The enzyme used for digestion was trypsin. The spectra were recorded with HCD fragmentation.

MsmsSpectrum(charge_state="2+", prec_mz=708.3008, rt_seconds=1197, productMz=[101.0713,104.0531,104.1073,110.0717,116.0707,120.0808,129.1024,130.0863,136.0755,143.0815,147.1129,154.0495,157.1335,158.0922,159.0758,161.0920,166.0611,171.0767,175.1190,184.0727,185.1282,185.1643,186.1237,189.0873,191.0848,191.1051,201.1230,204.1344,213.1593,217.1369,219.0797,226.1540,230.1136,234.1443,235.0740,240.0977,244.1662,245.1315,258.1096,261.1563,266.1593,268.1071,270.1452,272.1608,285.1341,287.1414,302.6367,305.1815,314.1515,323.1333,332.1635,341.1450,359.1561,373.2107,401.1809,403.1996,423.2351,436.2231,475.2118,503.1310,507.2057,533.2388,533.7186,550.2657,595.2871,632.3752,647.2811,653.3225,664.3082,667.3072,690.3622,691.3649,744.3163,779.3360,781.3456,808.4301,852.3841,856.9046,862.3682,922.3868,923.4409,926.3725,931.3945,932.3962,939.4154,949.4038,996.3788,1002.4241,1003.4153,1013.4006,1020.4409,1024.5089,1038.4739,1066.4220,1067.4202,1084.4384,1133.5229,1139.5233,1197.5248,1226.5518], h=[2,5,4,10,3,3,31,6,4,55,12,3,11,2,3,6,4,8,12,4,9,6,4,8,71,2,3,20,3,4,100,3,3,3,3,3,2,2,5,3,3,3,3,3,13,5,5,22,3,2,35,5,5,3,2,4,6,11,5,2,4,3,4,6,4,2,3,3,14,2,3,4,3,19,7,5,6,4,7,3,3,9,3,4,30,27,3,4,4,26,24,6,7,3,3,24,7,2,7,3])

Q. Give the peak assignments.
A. 104.05 is immonium M, 129.10 is y1-H2O, 130.09 is y1-NH3, 147.11 is y1, 157.13 is int(LA-CO), 159.08 is int(AS), 185.13 is int(LA), 186.12 is y2-H2O, 191.08 is a2, 204.13 is y2, 217.14 is int(ML-CO), 219.08 is b2, 235.07 is int(SM[Oxidation]), 245.13 is int(ML), 272.16 is int(LAS), 305.18 is y3, 314.15 is b3-H2O, 332.16 is b3, 403.20 is b4, 436.22 is y4, 507.21 is y9++, 533.24 is y5-NH3, 533.72 is y10-H2O++, 550.27 is y5, 647.28 is y6-NH3, 664.31 is y6, 779.34 is y7, 862.37 is y8-CH4SO, 926.37 is y8, 949.40 is y9-CH4SO, 996.38 is y9-NH3, 1013.40 is y9, 1020.44 is y10-CH4SO, 1066.42 is y10-H2O, 1067.42 is y10-NH3, 1084.44 is y10, 1133.52 is y11-CH4SO, 1197.52 is y11

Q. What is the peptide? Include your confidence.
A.
#1 SMLASM[Oxidation]DNNMTGK - 99%

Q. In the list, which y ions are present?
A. y1, y2, y3, y4, y5, y6, y7, y8, y9, y10 and y11.

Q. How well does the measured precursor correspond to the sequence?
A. The error is -1.4 ppm, given a calculated m/z of 708.3018.

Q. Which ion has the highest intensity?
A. The ion b2 accounts for m/z 219.0797: the first 2 residues (SM), charge 1+.